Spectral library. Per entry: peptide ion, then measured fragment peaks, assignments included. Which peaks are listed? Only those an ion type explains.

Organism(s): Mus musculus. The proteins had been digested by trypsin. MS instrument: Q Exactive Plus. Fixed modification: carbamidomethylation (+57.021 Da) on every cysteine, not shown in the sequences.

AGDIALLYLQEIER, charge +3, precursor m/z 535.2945
(129.066, 8.1) [b2]
(136.075, 100.0) [Y immonium]
(175.118, 49.7) [y1]
(185.128, 7.7) [internal IA]
(201.124, 11.6) [internal DI-CO]
(229.117, 12.2) [internal DI]
(244.091, 9.0) [b3]
(298.212, 13.2) [internal IAL]
(357.174, 12.1) [b4]
(428.211, 15.5) [b5]
(541.298, 15.4) [b6]
(546.286, 36.8) [y4]
(654.376, 8.3) [b7]
(657.323, 10.6) [y5-NH3]
(674.344, 62.5) [y5]
(787.427, 40.3) [y6]
(950.493, 13.1) [y7]
Est. probability: 0.99

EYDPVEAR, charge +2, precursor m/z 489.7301
(70.066, 60.1) [P immonium]
(72.081, 17.6) [V immonium]
(84.045, 12.9) [E-H2O immonium]
(88.040, 12.1) [D immonium]
(102.055, 12.7) [a1]
(136.076, 31.2) [Y immonium]
(169.133, 20.3) [internal PV-CO]
(173.092, 8.6) [internal EA-CO]
(175.119, 24.2) [y1]
(185.091, 5.7) [internal DP-CO]
(197.128, 6.8) [internal PV]
(201.087, 14.9) [internal EA]
(213.086, 3.8) [internal DP]
(246.156, 34.1) [y2]
(265.118, 36.5) [a2]
(275.102, 23.3) [b2-H2O]
(286.163, 25.4) [y5++]
(326.170, 5.2) [internal PVE]
(375.197, 33.7) [y3]
(390.130, 4.8) [b3-H2O]
(474.266, 24.4) [y4]
(554.292, 4.3) [y5-NH3]
(571.318, 100.0) [y5]
(686.347, 20.9) [y6]
Est. probability: 0.99